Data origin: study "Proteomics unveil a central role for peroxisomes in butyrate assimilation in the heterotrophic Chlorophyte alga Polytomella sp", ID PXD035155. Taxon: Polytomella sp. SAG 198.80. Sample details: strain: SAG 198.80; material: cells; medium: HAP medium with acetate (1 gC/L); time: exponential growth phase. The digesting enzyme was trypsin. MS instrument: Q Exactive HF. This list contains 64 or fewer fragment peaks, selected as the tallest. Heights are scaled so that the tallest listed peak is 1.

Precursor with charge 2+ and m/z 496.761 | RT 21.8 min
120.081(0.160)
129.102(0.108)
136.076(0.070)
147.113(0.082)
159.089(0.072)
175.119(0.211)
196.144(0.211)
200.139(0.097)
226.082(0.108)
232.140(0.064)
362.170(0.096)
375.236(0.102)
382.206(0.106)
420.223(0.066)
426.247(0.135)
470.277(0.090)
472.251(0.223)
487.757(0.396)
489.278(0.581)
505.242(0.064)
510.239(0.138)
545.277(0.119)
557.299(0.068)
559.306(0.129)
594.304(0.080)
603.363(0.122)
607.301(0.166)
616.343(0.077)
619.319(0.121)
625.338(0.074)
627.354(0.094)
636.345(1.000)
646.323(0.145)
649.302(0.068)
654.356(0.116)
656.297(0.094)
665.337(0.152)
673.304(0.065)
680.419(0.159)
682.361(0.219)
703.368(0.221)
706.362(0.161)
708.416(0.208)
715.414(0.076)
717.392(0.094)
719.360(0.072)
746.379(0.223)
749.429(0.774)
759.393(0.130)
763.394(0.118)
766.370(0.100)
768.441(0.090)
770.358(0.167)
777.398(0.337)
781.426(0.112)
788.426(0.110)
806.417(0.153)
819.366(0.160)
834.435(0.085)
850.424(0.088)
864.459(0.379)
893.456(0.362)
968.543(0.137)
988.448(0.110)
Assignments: 175.119 y1, 375.236 y3, 489.278 y4, 636.345 y5, 749.429 y6, 864.459 y7, 472.251 y4-NH3, 619.319 y5-NH3, 226.082 b2-H2O, 487.757 parent-H2O^2, 120.081 imm(F)
Likeliest peptide: QDLFNTVR (99%)
Molecular formula: C43H69N13O14 | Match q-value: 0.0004 | Neutral mass: 991.507 Da